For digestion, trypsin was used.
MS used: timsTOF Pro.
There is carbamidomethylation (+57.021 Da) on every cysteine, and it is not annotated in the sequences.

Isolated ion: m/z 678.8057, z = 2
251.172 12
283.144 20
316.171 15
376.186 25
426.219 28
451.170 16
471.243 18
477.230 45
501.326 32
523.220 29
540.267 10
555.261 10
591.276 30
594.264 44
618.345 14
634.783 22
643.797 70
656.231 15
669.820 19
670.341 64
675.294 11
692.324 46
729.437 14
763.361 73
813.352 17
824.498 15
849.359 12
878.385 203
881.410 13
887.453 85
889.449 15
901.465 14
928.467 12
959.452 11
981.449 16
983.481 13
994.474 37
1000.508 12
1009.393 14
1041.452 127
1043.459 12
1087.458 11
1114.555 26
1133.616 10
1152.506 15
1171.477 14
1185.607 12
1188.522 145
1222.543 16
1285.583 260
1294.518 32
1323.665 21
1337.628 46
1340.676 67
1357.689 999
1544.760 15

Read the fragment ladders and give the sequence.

The precursor at m/z 678.8057, charge 2+, has a neutral mass of 1355.597 Da.

The y ladder begins at 19.018 (water plus a proton) and is read from the C-terminus:
y(n) 376.186: +357.168 = a gap that this step does not resolve
y(n) 477.230: +101.044 = T
y(n) 591.276: +114.046 = N
y(n) 692.324: +101.048 = T
y(n) 763.361: +71.037 = A
y(n) 878.385: +115.024 = D
y(n) 1041.452: +163.067 = Y
y(n) 1188.522: +147.070 = F
y(n) 1285.583: +97.061 = P
Step from the last y ion to MH+: 71.02 = A

b series, read from the N-terminus, starting from a proton (1.007):
b(n) 316.171: +315.164 = a gap that this step does not resolve
b(n) 594.264: +278.093 = perhaps D + Y, or F + M, or M + M(+15.99) (order unknown)
b(n) 981.449: +387.185 = a gap that this step does not resolve
What remains between the final b ion and the whole peptide (MH+, less water)? 357.14 = a gap that this step does not resolve

Together the steps give APFYDATNT<357.168>, with each open stretch written as its mass.

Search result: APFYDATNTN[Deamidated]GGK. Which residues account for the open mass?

357.168: N[Deamidated]GGK, 357.165 by calculation
Peptide mass: 1355.599 Da (calculated).

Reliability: 90%
Ion assignments: 1285.583 is y12; 878.385 is y9; 1188.522 is y11; 1041.452 is y10; 763.361 is y8; 692.324 is y7; 477.230 is y5; 594.264 is b5; 591.276 is y6; 523.220 is internal PFYD; 376.186 is y4; 634.783 is y12-17^2; 981.449 is b9; 316.171 is b3; 1171.477 is y11-17; 675.294 is y7-17